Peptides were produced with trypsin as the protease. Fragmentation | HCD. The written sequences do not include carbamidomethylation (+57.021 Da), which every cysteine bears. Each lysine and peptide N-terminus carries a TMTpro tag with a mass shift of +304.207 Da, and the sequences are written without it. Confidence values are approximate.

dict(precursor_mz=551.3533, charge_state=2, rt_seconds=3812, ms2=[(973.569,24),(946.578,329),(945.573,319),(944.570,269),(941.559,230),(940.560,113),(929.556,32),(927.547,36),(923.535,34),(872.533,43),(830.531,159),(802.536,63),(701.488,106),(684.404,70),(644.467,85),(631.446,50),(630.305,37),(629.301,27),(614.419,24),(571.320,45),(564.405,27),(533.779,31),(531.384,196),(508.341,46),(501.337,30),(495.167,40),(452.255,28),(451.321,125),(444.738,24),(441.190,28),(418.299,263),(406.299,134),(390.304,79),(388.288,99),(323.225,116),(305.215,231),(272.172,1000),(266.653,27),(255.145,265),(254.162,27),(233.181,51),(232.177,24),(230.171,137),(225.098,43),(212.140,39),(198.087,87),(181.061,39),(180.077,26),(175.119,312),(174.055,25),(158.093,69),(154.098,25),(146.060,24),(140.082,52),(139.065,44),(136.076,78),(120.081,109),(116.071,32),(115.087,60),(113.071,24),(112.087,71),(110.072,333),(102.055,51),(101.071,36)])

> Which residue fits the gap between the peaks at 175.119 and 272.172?
Taking the difference yields 97.053, in agreement with proline (P), residue mass 97.053.

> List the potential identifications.
LLIGEPR
Confidence in the match: 99%

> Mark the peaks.
102.06: imm(E)
112.09: imm(R-17)
158.09: y1-17
175.12: y1
254.16: y2-18
255.15: y2-17
272.17: y2
305.22: tag ion
390.30: a1
418.30: b1
531.38: b2
571.32: y5
644.47: b3
684.40: y6
701.49: b4
802.54: a5
830.53: b5

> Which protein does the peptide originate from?
Cleavage stimulation factor subunit 2 tau variant (CSTF2T, Q9H0L4, Homo sapiens), residues 390 to 396.

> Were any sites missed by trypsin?
Missed sites: 0.

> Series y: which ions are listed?
y1, y2, y5 and y6.

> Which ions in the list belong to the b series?
b1, b2, b3, b4 and b5.